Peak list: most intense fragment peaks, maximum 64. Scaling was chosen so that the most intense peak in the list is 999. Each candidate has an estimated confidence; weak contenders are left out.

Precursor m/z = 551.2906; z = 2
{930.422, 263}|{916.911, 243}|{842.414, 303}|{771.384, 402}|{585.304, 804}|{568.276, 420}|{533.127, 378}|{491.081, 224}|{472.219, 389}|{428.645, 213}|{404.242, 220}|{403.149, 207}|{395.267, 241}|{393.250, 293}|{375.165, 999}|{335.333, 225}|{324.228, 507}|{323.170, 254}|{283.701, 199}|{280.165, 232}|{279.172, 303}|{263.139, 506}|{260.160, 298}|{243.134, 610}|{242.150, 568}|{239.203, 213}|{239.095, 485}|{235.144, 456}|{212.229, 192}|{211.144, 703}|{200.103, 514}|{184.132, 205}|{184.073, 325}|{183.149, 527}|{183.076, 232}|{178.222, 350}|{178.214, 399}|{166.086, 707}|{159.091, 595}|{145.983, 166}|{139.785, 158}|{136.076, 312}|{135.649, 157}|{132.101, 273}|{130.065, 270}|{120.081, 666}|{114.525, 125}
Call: PYNPLWAQL (prob. 99%)
Molecular formula: C54H76N12O13
Calculated monoisotopic mass: 1100.5655 Da
Peaks accounted for:
132.101 → y1
260.160 → y2
375.165 → b3
472.219 → b4
585.304 → b5
771.384 → b6
842.414 → b7
242.150 → y2-H2O
243.134 → y2-NH3
568.276 → b5-NH3
136.076 → immonium Y
159.091 → immonium W

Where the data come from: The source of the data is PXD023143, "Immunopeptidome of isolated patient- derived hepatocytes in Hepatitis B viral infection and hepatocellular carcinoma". The sample was sourced from Homo sapiens. Recorded for this sample: extract: HLA-I bound peptides (immunoprecipitation). No protease was used to prepare these peptides. Precursors were fragmented using HCD; instrument: Orbitrap Fusion Lumos.